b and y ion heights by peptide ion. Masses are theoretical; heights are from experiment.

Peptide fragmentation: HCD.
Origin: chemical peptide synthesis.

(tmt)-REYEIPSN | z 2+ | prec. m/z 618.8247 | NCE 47
> 133.06  27 y_1
> 220.09  48 y_2
> 317.15  26 y_3
> 386.27  26 b_1
> 404.21  100 b_4^2
> 460.76  6 b_5^2
> 515.31  13 b_2
> 678.38  22 b_3
> 807.42  100 b_4
> 920.50  6 b_5

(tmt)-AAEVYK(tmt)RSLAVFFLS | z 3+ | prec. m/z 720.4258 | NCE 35
> 106.05  6 y_1
> 219.13  28 y_2
> 301.21  10 b_1
> 366.20  4 y_3
> 372.24  6 b_2
> 501.29  12 b_3
> 560.84  4 b_6^2
> 600.36  6 b_4
> 638.89  4 b_7^2
> 682.41  4 b_8^2
> 738.95  12 b_9^2
> 774.47  52 b_10^2
> 824.00  90 b_11^2
> 830.00  4 y_12^2
> 894.52  4 y_13^2
> 897.54  100 b_12^2
> 930.04  4 y_14^2
> 971.07  44 b_13^2

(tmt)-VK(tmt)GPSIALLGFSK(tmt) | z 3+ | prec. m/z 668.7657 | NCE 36
> 329.24  4 b_1
> 343.75  4 b_2^2
> 372.26  4 b_3^2
> 376.28  9 y_1
> 463.31  21 y_2
> 464.31  23 b_5^2
> 520.85  32 b_6^2
> 556.37  100 b_7^2
> 610.38  16 y_3
> 612.91  72 b_8^2
> 667.40  69 y_4
> 669.45  48 b_9^2
> 686.50  2 b_2
> 697.96  17 b_10^2
> 743.52  1 b_3
> 771.49  2 b_11^2
> 780.48  30 y_5
> 815.01  2 b_12^2
> 838.53  5 y_12^2
> 893.57  13 y_6
> 927.60  2 b_5
> 964.60  10 y_7
> 1040.69  3 b_6
> 1077.69  1 y_8
> 1111.72  7 b_7
> 1224.81  5 b_8
> 1261.77  1 y_10
> 1318.79  2 y_11
> 1337.89  1 b_9
> 1394.91  1 b_10